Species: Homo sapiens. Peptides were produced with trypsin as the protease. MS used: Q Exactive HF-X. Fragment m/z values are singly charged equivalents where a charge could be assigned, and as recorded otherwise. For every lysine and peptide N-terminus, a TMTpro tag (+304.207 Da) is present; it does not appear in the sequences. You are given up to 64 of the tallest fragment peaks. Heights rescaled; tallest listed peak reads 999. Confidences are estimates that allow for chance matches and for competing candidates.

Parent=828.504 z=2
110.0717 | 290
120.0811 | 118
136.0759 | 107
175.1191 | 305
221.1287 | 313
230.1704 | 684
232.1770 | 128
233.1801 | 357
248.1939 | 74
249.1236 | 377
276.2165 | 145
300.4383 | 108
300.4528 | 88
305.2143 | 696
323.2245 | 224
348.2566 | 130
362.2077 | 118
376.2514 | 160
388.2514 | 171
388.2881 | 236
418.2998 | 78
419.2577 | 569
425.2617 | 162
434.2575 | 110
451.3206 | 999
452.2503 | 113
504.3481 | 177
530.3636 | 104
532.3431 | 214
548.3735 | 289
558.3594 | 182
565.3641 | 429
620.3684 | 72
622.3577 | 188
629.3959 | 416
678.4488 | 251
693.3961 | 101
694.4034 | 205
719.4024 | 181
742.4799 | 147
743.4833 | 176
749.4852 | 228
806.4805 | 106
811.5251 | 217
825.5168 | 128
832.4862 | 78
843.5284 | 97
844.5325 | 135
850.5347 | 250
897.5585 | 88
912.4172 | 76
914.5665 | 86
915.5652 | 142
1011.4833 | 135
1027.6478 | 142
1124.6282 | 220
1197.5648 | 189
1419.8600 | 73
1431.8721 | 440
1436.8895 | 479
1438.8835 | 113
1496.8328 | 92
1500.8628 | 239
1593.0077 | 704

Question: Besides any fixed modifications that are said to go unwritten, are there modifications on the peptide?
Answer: Yes. Mods: oxidation on M1.

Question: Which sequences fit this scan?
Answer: M[+15.9949]GLALTALNK
Match probability: 99%
Lower-ranked matches: none close

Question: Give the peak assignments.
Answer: 451.32 y1+, 305.21 intact tag, 565.36 y2+, 629.40 b4-CH4SO+, 678.45 y3+, 850.53 y5+, 749.49 y4+, 622.36 b3+, 558.36 b3-CH4SO+, 742.48 b5-CH4SO+, 1027.65 b8-CH4SO+, 452.25 b1+, 806.48 b5+, 693.40 b4+, 843.53 b6-CH4SO+, 914.57 b7-CH4SO+